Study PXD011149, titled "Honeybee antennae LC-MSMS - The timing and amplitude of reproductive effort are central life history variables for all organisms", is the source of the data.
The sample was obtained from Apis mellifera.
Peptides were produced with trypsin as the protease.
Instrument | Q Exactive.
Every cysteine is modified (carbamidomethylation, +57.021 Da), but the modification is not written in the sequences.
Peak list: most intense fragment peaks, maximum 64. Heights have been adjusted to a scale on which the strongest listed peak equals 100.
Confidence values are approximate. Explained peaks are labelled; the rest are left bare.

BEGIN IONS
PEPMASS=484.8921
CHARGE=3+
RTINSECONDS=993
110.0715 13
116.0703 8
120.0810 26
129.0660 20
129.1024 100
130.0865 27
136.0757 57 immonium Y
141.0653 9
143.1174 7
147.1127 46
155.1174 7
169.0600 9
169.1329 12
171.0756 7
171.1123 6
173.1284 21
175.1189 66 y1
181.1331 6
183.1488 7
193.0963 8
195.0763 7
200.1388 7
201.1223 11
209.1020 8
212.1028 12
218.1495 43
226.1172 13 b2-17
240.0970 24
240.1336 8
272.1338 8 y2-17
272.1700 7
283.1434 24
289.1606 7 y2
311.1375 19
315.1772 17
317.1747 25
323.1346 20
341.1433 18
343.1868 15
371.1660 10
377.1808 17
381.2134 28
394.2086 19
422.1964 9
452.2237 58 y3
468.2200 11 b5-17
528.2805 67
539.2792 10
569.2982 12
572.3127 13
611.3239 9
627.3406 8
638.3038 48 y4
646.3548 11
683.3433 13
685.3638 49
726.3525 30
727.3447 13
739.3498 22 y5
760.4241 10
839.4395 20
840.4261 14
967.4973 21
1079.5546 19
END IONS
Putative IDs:
1. KNAGNNDTWYNR (highly likely, 90%)
Chemical formula: C61H89N21O21
Monoisotopic mass: 1451.6542 Da
Error: +0.2 ppm
Matched intensity: 22%
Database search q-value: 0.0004
Source protein: Indole-3-acetaldehyde oxidase (LOC724933, A0A7M7IGD2)
Residues: 1237-1248
Protein's organism: Apis mellifera
Neutral mass: 1451.654 Da